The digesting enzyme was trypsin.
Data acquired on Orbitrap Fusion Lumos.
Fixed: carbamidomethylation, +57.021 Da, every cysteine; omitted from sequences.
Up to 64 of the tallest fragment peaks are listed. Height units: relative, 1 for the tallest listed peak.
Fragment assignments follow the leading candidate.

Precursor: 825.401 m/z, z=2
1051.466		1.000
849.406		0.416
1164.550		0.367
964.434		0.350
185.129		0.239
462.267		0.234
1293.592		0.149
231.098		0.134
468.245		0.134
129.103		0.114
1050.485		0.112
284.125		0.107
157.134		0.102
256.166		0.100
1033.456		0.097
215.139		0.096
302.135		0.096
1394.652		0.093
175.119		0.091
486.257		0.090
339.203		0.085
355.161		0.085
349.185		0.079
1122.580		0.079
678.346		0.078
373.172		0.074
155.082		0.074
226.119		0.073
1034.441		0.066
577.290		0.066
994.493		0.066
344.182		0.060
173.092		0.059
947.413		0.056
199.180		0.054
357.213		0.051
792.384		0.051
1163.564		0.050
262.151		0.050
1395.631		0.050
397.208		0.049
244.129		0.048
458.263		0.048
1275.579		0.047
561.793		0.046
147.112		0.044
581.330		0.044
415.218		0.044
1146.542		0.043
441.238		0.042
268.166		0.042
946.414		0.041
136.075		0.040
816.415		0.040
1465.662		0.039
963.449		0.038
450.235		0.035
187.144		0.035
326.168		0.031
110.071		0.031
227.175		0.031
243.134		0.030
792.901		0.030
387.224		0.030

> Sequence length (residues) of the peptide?
A total of 16 residues.

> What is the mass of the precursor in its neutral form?
Using (m/z − 1.00728) × 2, the mass is 1648.787 Da.

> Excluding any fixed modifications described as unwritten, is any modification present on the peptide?
Yes. Reportable: deamidation on N8.

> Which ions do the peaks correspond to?
175.119 (y(1) +R), 262.151 (y(2) +S), 349.185 (y(3) +S), 462.267 (y(4) +L), 577.290 (y(5) +D), 678.346 (y(6) +T), 792.384 (y(7) +N), 849.406 (y(8) +G), 964.434 (y(9) +N[Deamidated]), 1051.466 (y(10) +S), 1164.550 (y(11) +I), 1293.592 (y(12) +E), 1394.652 (y(13) +T), 185.129 (b(2) +LA), 256.166 (b(3) +A), 357.213 (b(4) +T), 486.257 (b(5) +E), 946.414 (y(9)-18), 947.413 (y(9)-17), 1033.456 (y(10)-18), 1034.441 (y(10)-17), 1146.542 (y(11)-18), 1275.579 (y(12)-18), 339.203 (b(4)-18), 468.245 (b(5)-18), 581.330 (b(6)-18), 157.134 (a(2)), 458.263 (a(5)), 155.082 (internal AT-18), 173.092 (internal AT), 215.139 (internal EI-28), 226.119 (internal AAT-18), 231.098 (internal TE), 243.134 (internal EI), 244.129 (internal AAT), 284.125 (internal ATE-18), 302.135 (internal ATE), 326.168 (internal TEI-18), 344.182 (internal TEI), 373.172 (internal AATE), 415.218 (internal ATEI)

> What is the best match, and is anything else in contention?
LAATEISN[Deamidated]GNTDLSSR
P(correct): 99%
Also possible: -

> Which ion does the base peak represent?
Ion: y(10). m/z: 1051.466. Corresponds to the last 10 residues (SNGNTDLSSR), charge 1+.

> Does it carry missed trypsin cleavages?
There are none.